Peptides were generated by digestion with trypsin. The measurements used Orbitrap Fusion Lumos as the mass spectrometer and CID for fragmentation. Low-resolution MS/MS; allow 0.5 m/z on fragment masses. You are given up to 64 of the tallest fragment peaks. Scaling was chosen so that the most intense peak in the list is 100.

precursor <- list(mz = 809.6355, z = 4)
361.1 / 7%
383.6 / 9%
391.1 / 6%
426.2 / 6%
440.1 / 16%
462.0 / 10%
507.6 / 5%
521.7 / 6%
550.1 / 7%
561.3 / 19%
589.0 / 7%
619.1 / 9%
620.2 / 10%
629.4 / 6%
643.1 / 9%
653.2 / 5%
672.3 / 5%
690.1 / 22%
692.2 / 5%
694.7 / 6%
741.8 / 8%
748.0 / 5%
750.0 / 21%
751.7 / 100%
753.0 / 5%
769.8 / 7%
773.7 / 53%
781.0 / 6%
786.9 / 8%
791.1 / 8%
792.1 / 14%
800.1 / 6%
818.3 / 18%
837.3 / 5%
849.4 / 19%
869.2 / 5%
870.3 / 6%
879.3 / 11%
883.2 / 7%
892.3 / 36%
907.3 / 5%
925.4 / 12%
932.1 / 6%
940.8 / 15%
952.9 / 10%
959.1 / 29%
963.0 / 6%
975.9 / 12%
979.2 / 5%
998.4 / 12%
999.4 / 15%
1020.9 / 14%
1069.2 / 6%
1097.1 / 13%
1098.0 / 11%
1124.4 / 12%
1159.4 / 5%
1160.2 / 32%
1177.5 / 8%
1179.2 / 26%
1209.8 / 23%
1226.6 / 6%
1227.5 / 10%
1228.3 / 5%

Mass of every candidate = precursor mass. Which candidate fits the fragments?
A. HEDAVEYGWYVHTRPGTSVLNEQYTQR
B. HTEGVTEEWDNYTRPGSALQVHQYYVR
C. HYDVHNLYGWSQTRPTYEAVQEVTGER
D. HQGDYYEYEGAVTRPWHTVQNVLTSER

C. b and y ion matches: 4 for A, 9 for B, 29 for C and 5 for D.

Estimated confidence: 0.99
Explained peaks: 361.1 [y3], 383.6 [b6^2], 440.1 [b7^2], 462.0 [y4], 521.7 [b8^2], 561.3 [y5], 619.1 [b15^3], 643.1 [b10^2], 672.3 [y6-18], 690.1 [y6], 773.7 [b19^3], 818.3 [y7], 879.3 [b7 or b14^2], 892.3 [b22^3], 925.4 [b23^3], 940.8 [y24^3], 975.9 [y17^2], 1069.2 [y18^2], 1124.4 [b18^2], 1160.2 [b19^2], 1179.2 [y20^2], 1209.8 [b20^2]